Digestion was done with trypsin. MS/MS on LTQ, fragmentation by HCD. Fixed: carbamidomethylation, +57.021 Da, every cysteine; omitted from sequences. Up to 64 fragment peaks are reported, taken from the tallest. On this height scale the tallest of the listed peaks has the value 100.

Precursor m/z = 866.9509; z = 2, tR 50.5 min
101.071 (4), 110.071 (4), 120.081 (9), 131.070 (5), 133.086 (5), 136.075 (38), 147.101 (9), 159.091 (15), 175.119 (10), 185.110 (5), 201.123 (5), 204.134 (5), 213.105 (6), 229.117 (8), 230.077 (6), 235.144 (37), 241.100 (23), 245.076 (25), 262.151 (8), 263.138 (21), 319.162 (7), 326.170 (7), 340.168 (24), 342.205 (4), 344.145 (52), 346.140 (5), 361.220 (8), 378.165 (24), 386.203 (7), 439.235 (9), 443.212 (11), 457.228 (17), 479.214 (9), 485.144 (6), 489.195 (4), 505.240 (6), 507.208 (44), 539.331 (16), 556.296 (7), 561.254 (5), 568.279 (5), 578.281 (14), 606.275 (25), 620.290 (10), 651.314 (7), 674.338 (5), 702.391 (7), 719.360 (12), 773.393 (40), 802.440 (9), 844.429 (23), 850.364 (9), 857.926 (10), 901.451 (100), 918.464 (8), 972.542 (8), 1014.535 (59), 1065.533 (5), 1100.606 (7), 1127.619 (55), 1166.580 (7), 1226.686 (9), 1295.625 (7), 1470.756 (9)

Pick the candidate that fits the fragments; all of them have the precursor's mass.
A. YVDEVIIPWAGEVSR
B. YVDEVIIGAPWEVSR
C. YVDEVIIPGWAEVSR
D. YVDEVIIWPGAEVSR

Choice B, YVDEVIIGAPWEVSR. Ion matches (b and y): 13 for A, 15 for B, 13 for C and 13 for D.

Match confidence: very strong
What each peak is: 901.451 is y8, 1014.535 is y9, 1127.619 is y10, 344.145 is int VDE, 507.208 is b4, 773.393 is y6, 136.075 is immonium Y, 235.144 is a2, 606.275 is b5, 245.076 is int DE, 378.165 is b3, 844.429 is y7, 263.138 is b2, 457.228 is int DEVI, 159.091 is immonium W, 578.281 is a5, 719.360 is b6, 443.212 is int VDEV, 175.119 is y1, 1226.686 is y11, 479.214 is a4, 1470.756 is y13, 262.151 is y2, 361.220 is y3, 229.117 is int EV, 201.123 is int EV-CO, 489.195 is b4-H2O